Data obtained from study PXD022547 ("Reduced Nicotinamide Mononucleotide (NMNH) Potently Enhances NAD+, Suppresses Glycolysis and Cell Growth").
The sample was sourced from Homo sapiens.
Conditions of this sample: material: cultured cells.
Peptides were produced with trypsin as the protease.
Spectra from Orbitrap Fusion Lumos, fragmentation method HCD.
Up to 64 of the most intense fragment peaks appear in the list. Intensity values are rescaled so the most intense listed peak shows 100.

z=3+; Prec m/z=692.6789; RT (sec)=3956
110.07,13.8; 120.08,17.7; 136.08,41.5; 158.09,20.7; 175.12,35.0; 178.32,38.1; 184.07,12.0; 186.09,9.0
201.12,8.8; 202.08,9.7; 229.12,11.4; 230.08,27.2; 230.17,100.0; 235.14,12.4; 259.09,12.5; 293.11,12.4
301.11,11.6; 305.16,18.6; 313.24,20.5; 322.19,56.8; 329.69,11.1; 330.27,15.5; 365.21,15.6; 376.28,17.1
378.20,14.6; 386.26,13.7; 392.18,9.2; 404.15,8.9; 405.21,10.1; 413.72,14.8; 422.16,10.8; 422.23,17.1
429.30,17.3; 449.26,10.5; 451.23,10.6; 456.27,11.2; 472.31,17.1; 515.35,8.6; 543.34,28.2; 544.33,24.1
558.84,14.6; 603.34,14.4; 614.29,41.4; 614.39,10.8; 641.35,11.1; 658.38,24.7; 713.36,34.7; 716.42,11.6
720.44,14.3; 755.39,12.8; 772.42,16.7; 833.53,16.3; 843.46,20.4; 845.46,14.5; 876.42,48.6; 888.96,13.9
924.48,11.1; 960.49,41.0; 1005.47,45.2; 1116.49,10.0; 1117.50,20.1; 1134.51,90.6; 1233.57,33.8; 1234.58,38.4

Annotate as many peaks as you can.
175.12 y1, 322.19 y2, 451.23 y3, 614.29 y4, 713.36 y5, 876.42 y6, 1005.47 y7, 1134.51 y8, 1233.57 y9, 230.08 b2, 301.11 b3, 658.38 b4, 329.69 b4 2+, 772.42 b5, 843.46 b6, 422.23 b6 2+, 158.09 y1-NH3, 305.16 y2-NH3, 1116.49 y8-H2O, 641.35 b4-NH3, 755.39 b5-NH3, 378.20 b5-NH3 2+, 413.72 b6-NH3 2+, 202.08 a2, 186.09 internal NA, 201.12 internal VE-CO, 229.12 internal VE, 259.09 internal EE, 293.11 internal EY, 392.18 internal EYV, 404.15 internal EEY-H2O, 422.16 internal EEY, 429.30 internal AK[+229.1629], 472.31 internal K[+229.1629]N, 543.34 internal AK[+229.1629]N, 544.33 internal DAK[+229.1629], 614.39 internal AK[+229.1629]NA, 120.08 immonium F, 136.08 immonium Y, 230.17 whole tag, 1234.58 y9 isotope

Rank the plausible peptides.
#1 NDAK[+229.1629]NAVEEYVYEFR (0.99)

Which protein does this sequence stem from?
Heat shock protein 105 kDa (HSPH1, Q92598), residues 632 to 646.

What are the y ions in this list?
y1, y2, y3, y4, y5, y6, y7, y8 and y9.